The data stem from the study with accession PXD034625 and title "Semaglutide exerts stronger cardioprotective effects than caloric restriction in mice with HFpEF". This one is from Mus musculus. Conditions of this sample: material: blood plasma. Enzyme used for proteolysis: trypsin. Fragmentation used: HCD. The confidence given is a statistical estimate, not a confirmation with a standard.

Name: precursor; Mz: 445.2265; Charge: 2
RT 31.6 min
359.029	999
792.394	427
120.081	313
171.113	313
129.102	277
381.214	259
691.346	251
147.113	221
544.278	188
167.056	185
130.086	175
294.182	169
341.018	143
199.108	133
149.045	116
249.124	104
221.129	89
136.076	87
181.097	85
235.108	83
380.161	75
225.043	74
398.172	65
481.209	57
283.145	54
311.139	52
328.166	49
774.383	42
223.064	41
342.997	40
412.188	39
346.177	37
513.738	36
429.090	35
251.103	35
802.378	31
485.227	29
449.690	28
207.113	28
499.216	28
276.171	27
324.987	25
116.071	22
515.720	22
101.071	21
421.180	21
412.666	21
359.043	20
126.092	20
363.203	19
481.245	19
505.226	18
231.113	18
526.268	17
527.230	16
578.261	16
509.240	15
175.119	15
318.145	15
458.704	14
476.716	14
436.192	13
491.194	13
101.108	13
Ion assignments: 101.108 -> imm K, 120.081 -> imm F, 129.102 -> y1-H2O+, 130.086 -> y1-NH3+, 136.076 -> imm Y, 147.113 -> y1+, 171.113 -> a2+, 181.097 -> b2-H2O+, 199.108 -> b2+, 207.113 -> int(SF-CO), 221.129 -> int(TF-CO), 231.113 -> int(TF-H2O), 235.108 -> int(SF), 249.124 -> int(TF), 251.103 -> int(YS), 276.171 -> y2-H2O+, 283.145 -> int(FY-CO), 294.182 -> y2+, 311.139 -> int(FY), 328.166 -> b3-H2O+, 346.177 -> b3+, 363.203 -> y3-H2O+, 380.161 -> int(FYS-H2O), 381.214 -> y3+, 398.172 -> int(FYS), 412.188 -> int(TFY), 481.245 -> a4+, 499.216 -> int(TFYS), 509.240 -> b4+, 526.268 -> y4-H2O+, 544.278 -> y4+, 578.261 -> b5-H2O+, 691.346 -> y5+, 774.383 -> y6-H2O+, 792.394 -> y6+
Candidate: PTFYSFK (99%)
Molecular formula: C45H60N8O11
Calculated mass: 888.4382 Da
Precursor error: +0.3 ppm
Share of listed intensity explained: 64%
Source protein: Kininogen-1 (Kng1, O08677)
Organism: Mus musculus
Precursor neutral mass: 888.438 Da
Specificity: one end was not made by the enzyme
Order taken from the database: none